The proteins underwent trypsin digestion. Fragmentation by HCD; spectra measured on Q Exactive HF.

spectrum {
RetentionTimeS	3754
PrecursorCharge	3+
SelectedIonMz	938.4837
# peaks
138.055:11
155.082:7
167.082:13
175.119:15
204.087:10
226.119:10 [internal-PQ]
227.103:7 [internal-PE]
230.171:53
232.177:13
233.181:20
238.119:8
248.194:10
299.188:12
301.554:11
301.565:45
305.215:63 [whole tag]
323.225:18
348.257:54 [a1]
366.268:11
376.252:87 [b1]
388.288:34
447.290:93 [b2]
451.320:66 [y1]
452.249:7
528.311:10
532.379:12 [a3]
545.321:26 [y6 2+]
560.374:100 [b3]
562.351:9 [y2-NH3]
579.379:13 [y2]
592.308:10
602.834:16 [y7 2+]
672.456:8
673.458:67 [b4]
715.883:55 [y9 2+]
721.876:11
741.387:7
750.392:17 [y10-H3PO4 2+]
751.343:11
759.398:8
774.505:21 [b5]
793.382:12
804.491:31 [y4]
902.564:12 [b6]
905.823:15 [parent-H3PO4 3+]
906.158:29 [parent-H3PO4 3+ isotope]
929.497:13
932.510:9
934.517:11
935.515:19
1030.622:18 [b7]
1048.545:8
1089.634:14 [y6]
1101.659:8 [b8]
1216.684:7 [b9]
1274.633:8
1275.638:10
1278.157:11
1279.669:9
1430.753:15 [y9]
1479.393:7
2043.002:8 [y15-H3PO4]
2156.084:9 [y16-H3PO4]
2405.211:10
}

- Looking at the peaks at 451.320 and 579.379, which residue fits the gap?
  The match is glutamine (Q): gap 128.059, residue mass 128.059.

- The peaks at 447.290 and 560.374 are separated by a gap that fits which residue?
  The interval measures 113.084 and matches leucine or isoleucine (L/I), residue mass 113.084.

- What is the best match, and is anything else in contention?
  1) (+304.21)-AALLTQQADS(+79.97)PEDREPQQK(+304.21) (99%)